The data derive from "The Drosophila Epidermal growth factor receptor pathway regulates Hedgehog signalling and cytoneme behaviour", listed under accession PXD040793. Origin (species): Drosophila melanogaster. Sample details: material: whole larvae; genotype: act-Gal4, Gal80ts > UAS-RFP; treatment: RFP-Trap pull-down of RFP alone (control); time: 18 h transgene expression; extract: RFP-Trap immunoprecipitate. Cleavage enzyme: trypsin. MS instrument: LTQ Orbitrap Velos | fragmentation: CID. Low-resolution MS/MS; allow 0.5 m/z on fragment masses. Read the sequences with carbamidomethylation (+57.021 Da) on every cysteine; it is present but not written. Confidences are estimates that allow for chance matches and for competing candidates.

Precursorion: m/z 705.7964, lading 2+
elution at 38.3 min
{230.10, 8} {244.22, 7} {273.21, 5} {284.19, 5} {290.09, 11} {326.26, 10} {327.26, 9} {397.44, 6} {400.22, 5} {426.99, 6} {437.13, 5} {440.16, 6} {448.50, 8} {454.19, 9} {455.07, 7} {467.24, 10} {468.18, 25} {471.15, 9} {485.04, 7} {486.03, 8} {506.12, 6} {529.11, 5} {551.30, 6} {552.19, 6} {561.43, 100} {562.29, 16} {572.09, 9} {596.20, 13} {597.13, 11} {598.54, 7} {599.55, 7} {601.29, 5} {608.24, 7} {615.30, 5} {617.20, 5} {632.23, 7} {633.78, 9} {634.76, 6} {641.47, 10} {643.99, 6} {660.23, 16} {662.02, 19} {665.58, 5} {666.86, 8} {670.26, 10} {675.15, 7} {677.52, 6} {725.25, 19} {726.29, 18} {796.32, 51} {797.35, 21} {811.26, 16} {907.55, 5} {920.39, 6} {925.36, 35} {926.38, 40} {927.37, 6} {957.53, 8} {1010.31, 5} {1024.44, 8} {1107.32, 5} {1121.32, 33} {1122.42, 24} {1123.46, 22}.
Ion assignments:
467.24	y3+ +YER
596.20	y4+ +E
725.25	y5+ +E
796.32	y6+ +A
925.36	y7+ +E
1024.44	y8+ +V
1121.32	y9+ +P
561.43	y9++
641.47	y10++ +C
290.09	b2+ +EC
486.03	b4+ +PV
615.30	b5+ +E
1107.32	b9+
454.19	y7-H2O++
468.18	b4-H2O+
926.38	b8-H2O+
797.35	y6+ iso1
927.37	b8-H2O+ iso1
1122.42	y9+ iso1
Best hit: ECPVEAEEYER, probability 99%
PTMs: only the fixed ones; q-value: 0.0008; Measured neutral mass: 1409.578 Da; Residues whose order the peaks leave open: E10-R11